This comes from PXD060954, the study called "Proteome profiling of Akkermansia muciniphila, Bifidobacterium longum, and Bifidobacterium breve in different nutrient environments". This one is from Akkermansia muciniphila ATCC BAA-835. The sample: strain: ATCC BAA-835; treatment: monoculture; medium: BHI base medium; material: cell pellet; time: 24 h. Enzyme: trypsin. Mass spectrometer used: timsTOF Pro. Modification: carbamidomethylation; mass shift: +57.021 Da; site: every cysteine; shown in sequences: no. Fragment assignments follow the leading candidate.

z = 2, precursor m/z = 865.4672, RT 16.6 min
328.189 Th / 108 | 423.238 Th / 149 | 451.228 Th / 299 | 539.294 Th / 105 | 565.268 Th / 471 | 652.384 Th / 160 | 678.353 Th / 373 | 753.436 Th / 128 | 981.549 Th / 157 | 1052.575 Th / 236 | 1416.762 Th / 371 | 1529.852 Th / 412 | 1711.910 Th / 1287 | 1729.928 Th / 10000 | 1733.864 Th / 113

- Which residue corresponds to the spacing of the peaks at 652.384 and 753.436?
  A difference of 101.052 is observed; it matches threonine (T), residue mass 101.048.

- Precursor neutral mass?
  1728.920 Da, obtained as 2 × (m/z − 1.00728).

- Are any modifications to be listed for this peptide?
  No reportable modification.

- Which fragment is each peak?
  m/z 451.228: b(4)
m/z 539.294: y(4)
m/z 565.268: b(5)
m/z 652.384: y(5)
m/z 678.353: b(6)
m/z 753.436: y(6)
m/z 981.549: y(8)
m/z 1052.575: y(9)
m/z 1416.762: y(12)
m/z 1529.852: y(13)
m/z 1729.928: prec

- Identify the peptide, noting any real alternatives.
  EALHNIAEVTLHNIR (99%)

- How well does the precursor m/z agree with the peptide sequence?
  A theoretical m/z of 865.4708 puts the error at -4.2 ppm.

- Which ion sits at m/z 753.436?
  mz=753.436; ion=y(6); description=the last 6 residues (TLHNIR), charge 1+